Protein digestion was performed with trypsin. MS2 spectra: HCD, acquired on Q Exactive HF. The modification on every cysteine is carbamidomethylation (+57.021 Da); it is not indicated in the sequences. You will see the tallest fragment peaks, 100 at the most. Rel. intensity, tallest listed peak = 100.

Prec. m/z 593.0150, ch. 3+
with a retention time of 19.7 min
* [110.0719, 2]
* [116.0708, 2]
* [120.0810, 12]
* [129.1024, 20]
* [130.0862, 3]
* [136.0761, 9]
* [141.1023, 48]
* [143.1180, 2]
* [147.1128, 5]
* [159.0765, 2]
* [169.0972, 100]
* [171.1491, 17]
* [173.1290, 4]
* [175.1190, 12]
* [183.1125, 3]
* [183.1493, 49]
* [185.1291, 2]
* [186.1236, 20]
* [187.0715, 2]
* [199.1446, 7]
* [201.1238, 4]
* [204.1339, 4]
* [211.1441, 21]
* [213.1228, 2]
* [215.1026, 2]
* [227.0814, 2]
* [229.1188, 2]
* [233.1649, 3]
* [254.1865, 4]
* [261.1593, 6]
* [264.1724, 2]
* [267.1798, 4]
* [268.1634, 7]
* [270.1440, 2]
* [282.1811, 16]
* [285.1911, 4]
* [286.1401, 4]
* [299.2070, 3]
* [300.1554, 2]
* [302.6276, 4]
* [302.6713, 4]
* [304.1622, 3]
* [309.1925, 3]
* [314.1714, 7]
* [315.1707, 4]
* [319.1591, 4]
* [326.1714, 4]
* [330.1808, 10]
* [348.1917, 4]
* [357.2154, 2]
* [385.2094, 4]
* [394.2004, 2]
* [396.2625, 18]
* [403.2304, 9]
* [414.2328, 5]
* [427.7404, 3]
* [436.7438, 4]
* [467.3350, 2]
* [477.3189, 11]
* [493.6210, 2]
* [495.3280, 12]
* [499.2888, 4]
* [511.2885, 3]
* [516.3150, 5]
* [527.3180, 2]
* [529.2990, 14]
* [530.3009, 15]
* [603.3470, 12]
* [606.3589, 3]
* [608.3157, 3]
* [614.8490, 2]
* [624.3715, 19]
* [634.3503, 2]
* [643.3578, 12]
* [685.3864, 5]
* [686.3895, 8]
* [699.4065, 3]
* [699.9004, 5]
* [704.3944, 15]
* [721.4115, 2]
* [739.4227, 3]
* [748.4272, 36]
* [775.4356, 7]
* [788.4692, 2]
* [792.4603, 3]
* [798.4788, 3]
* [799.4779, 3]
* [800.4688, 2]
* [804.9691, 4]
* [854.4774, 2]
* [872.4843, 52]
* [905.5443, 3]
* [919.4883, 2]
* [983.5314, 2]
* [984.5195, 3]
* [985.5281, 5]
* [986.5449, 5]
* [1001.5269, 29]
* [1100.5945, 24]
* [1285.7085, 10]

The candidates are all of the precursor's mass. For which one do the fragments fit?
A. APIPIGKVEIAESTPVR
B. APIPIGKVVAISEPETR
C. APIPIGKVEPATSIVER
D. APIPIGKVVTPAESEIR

C fits best. The b and y ions that match come to 15 for A, 11 for B, 20 for C and 11 for D.

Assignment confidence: 0.99
Assignments: 175.1190 y1+ +R | 304.1622 y2+ +E | 403.2304 y3+ +V | 516.3150 y4+ +I | 603.3470 y5+ +S | 704.3944 y6+ +T | 775.4356 y7+ +A | 872.4843 y8+ +P | 436.7438 y8++ | 1001.5269 y9+ +E | 1100.5945 y10+ +V | 614.8490 y11++ +K | 1285.7085 y12+ +G | 643.3578 y12++ | 699.9004 y13++ +I | 748.4272 y14++ +P | 804.9691 y15++ +I | 169.0972 b2+ +AP | 282.1811 b3+ +I | 905.5443 b9+ | 499.2888 y4-NH3+ | 686.3895 y6-H2O+ | 854.4774 y8-H2O+ | 427.7404 y8-H2O++ | 634.3503 y12-H2O++ | 739.4227 y14-H2O++ | 264.1724 b3-H2O+ | 141.1023 a2+ | 254.1865 a3+ | 173.1290 SI-CO internal | 183.1125 SI-H2O internal | 183.1493 PI-CO internal | 186.1236 GK internal | 201.1238 SI internal | 211.1441 PI internal | 229.1188 VE internal | 268.1634 PIG internal | 270.1440 PAT internal | 285.1911 GKV internal | 299.2070 IGK internal | 326.1714 VEP internal | 357.2154 KVE internal | 396.2625 PIGK internal | 414.2328 GKVE internal | 495.3280 PIGKV internal | 624.3715 PIGKVE internal